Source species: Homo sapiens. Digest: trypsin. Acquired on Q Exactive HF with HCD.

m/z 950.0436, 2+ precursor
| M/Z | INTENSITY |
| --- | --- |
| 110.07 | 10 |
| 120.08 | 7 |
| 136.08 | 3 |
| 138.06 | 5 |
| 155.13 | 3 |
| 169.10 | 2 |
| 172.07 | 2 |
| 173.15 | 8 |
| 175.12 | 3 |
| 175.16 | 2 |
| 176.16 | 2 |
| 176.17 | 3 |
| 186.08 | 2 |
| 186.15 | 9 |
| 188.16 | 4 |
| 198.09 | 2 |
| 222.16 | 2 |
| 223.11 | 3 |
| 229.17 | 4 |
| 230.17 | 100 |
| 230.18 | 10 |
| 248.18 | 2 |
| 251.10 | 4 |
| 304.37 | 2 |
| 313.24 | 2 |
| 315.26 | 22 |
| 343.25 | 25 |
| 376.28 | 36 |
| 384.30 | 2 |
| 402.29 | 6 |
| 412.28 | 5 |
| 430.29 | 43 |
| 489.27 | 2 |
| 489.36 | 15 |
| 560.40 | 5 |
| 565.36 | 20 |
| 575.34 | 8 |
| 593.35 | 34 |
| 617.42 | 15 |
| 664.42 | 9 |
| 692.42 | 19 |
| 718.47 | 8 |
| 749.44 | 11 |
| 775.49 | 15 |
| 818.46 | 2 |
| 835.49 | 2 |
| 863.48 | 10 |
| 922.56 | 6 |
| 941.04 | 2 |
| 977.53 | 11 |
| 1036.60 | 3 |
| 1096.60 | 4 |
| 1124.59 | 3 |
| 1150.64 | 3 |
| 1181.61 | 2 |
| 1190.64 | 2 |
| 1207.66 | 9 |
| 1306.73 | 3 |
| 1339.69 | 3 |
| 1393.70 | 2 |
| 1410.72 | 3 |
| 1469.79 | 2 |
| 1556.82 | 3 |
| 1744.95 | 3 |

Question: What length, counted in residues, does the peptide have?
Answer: 14 residues in total.

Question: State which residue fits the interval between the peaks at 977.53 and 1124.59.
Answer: Difference 147.06, in line with phenylalanine (F) (residue mass 147.07).

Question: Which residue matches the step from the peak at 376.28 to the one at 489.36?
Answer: Gap of 113.08 observed, consistent with residue mass 113.08 for leucine or isoleucine (L/I).

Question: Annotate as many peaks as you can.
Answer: 376.28 y1 +K[TMT6plex], 489.36 y2 +L, 560.40 y3 +A, 617.42 y4 +G, 718.47 y5 +T, 775.49 y6 +G, 922.56 y7 +F, 1036.60 y8 +N, 1150.64 y9 +N, 1207.66 y10 +G, 1306.73 y11 +V, 1469.79 y12 +Y, 1556.82 y13 +S, 343.25 b1 +[TMT6plex]-L, 430.29 b2 +S, 593.35 b3 +Y, 692.42 b4 +V, 749.44 b5 +G, 863.48 b6 +N, 977.53 b7 +N, 1124.59 b8 +F, 1181.61 b9 +G, 1339.69 b11 +TG, 1410.72 b12 +A, 1190.64 y10-NH3, 412.28 b2-H2O, 575.34 b3-H2O, 1393.70 b12-NH3, 315.26 a1, 402.29 a2, 565.36 a3, 664.42 a4, 835.49 a6, 1096.60 a8, 941.04 prec-H2O++, 172.07 GN internal, 223.11 SY-CO internal, 251.10 SY internal, 120.08 imm. F, 136.08 imm. Y, 230.17 tag ion

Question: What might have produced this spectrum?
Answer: [TMT6plex]-LSYVGNNFGTGALK[TMT6plex]
Match confidence: very strong, 99%

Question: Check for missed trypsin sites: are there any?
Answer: Missed sites: 0.